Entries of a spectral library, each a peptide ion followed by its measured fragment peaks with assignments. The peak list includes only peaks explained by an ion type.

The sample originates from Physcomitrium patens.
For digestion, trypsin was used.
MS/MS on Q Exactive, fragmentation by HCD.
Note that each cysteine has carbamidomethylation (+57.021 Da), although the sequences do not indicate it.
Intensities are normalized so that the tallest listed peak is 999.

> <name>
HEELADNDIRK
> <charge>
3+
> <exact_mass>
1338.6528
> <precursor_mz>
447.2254
110.072 672 "H immonium"
129.102 999 "y1-H2O"
130.087 239 "y1-NH3"
147.113 580 "y1"
267.108 307 "b2"
378.140 145 "b3-H2O"
396.151 356 "b3"
416.296 224 "y3"
481.243 113 "a4"
509.236 378 "b4"
531.324 216 "y4"
580.268 162 "b5"
695.293 162 "b6"
760.401 150 "y6"
How sure: 0.99

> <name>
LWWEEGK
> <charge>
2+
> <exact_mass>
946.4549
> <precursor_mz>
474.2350
102.055 278 "E immonium"
129.102 432 "y1-H2O"
147.112 264 "y1"
159.092 546 "W immonium"
204.134 264 "y2"
272.174 506 "a2"
300.172 179 "b2"
315.166 337 "y3-H2O"
333.175 388 "y3"
462.220 331 "y4"
648.298 999 "y5"
834.378 337 "y6"
How sure: 0.99

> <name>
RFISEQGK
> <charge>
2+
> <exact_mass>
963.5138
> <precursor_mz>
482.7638
101.072 178 "Q immonium"
129.103 999 "y1-H2O"
130.086 451 "y1-NH3"
147.113 517 "y1"
186.124 259 "y2-H2O"
204.134 848 "y2"
314.182 138 "y3-H2O"
315.167 280 "y3-NH3"
332.193 182 "y3"
417.264 326 "b3"
474.254 602 "parent-NH3²⁺"
504.293 202 "b4"
633.338 941 "b5"
761.399 388 "b6"
790.427 134 "a7"
818.422 279 "b7"
How sure: 0.99

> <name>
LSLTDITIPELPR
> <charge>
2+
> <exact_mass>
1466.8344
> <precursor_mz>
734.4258
173.128 110 "a2"
175.119 33 "y1"
183.113 49 "b2-H2O"
187.144 54 "internal-LT-CO"
197.128 55 "internal-LT-H2O"
201.123 240 "b2"
215.139 93 "internal-LT"
217.081 37 "internal-TD"
227.104 32 "internal-PE"
255.145 54 "y2-NH3"
272.172 114 "y2"
284.159 53 "internal-SLT-H2O"
296.197 219 "b3-H2O"
302.170 54 "internal-SLT"
312.155 84 "internal-LTD-H2O"
314.206 48 "b3"
330.165 104 "internal-LTD"
385.255 107 "y3"
397.245 69 "b4-H2O"
415.255 61 "b4"
417.197 101 "internal-SLTD"
431.212 31 "internal-TDIT"
502.286 26 "a5"
512.272 172 "b5-H2O"
530.282 114 "b5"
611.352 999 "y5"
625.362 36 "b6-H2O"
643.367 31 "b6"
724.436 200 "y6"
726.404 87 "b7-H2O"
825.485 742 "y7"
839.493 42 "b8-H2O"
938.571 314 "y8"
1053.594 307 "y9"
1154.646 332 "y10"
1267.729 41 "y11"
How sure: 0.99